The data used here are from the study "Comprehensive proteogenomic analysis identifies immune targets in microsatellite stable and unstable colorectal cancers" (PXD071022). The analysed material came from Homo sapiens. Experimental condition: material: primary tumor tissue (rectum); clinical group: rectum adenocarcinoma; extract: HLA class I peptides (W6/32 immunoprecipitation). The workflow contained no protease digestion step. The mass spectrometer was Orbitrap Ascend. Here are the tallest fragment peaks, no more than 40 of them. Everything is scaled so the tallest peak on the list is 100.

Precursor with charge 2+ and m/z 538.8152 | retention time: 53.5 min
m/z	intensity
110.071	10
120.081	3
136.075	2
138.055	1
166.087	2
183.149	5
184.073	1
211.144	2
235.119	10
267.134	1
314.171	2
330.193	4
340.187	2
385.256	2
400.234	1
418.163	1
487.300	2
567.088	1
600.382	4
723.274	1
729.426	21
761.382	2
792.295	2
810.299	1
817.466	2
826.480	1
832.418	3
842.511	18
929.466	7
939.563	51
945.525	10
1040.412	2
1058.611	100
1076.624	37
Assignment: HPIEIARQL (near certain, 99%)
Precursor error: +1.9 ppm
Measured neutral mass: 1075.616 Da
Matched peaks: 110.07: Imm-H, 183.15: int. PI-CO, 211.14: int. PI, 235.12: b2, 314.17: int. EIA, 330.19: b3-H2O, 340.19: int. PIE, 400.23: b7-H2O^2, 487.30: y4, 600.38: y5, 729.43: y6, 817.47: b7, 842.51: y7, 939.56: y8, 945.53: b8, 1076.62: prec